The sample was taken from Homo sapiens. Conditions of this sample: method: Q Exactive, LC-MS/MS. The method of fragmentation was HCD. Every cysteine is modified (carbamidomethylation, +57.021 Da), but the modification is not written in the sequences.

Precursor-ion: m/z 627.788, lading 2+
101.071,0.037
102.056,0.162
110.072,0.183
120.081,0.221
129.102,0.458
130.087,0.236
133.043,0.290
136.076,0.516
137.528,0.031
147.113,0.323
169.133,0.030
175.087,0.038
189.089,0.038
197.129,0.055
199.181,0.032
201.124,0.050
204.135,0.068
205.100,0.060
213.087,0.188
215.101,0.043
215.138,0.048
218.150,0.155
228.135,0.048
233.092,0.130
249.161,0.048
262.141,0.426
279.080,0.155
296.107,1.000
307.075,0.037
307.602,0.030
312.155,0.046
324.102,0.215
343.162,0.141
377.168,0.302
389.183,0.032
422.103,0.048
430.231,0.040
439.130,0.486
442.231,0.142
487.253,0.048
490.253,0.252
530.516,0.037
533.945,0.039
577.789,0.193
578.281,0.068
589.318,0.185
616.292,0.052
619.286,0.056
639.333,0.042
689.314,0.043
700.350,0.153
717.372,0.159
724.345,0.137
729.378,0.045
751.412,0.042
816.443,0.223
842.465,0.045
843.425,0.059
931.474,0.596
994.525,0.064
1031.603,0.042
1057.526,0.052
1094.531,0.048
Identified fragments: 147.113 is y1, 262.141 is y2, 377.168 is y3, 490.253 is y4, 589.318 is y5, 717.372 is y6, 816.443 is y7, 931.474 is y8, 1094.531 is y9, 324.102 is b2, 439.130 is b3, 129.102 is y1-H2O, 130.087 is y1-NH3, 700.350 is y6-NH3, 133.043 is a1, 296.107 is a2, 215.101 is int. DV, 228.135 is int. VQ, 343.162 is int. DVQ, 442.231 is int. DVQV, 101.071 is Q immonium, 136.076 is Y immonium
Candidates, best first:
#1 CYDVQVIDDK (very strong)
Modified residues: only the fixed ones
Elemental formula: C53H83N13O20S
Share of listed intensity explained: 68%
Cleavages seen: 9 of 9
Source protein: Acyl-coenzyme A synthetase ACSM2B, mitochondrial (ACSM2B, Q68CK6)
Protein's organism: Homo sapiens
Residues whose order the peaks leave open: none